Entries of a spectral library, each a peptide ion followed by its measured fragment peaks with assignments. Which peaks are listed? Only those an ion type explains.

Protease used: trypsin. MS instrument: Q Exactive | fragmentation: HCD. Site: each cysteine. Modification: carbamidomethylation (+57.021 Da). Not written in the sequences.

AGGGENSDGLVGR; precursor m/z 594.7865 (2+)
84.045 51 imm. E-H2O
86.097 83 imm. L/I
101.071 73 a2
102.056 71 imm. E
129.066 54 b2
175.119 100 y1
186.088 44 b3
232.141 92 y2
244.093 24 GGE internal
331.210 40 y3
501.316 48 y5
521.753 24 y11-H2O^2
616.343 50 y6
703.378 67 y7
817.416 88 y8
Conf.: confident, 99%

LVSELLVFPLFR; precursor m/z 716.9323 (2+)
120.081 6 imm. F
175.119 13 y1
185.165 72 a2
187.108 6 VS internal
189.087 2 SE-CO internal
199.072 2 SE-H2O internal
199.181 4 LL-CO internal
211.146 3 PL internal
213.160 42 b2
215.139 2 EL-CO internal
217.082 17 SE internal
227.175 9 LL internal
243.136 4 EL internal
282.183 4 b3-H2O
298.140 5 VSE-H2O internal
300.191 10 b3
312.154 7 SEL-H2O internal
316.152 4 VSE internal
322.189 3 y2
326.246 5 LLV internal
330.166 37 SEL internal
411.223 16 b4-H2O
429.234 23 b4
443.249 25 SELL internal
514.326 12 a5
524.308 15 b5-H2O
532.324 45 y4
542.319 24 b5
627.412 4 a6
637.397 6 b6-H2O
655.402 9 b6
662.372 4 y5-NH3
679.392 100 y5
778.461 98 y6
891.545 81 y7
1004.630 30 y8
1133.674 12 y9
1220.702 71 y10
Conf.: confident, 99%

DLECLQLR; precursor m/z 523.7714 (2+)
84.045 13 imm. E-H2O
86.097 100 imm. L/I
88.040 9 a1
101.072 11 imm. Q
102.055 14 imm. E
175.119 26 y1
201.124 80 a2
229.118 26 b2
242.150 6 LQ internal
288.204 13 y2
416.262 15 y3
529.346 23 y4
672.348 5 y5-NH3
689.378 28 y5
818.418 35 y6
Conf.: confident, 99%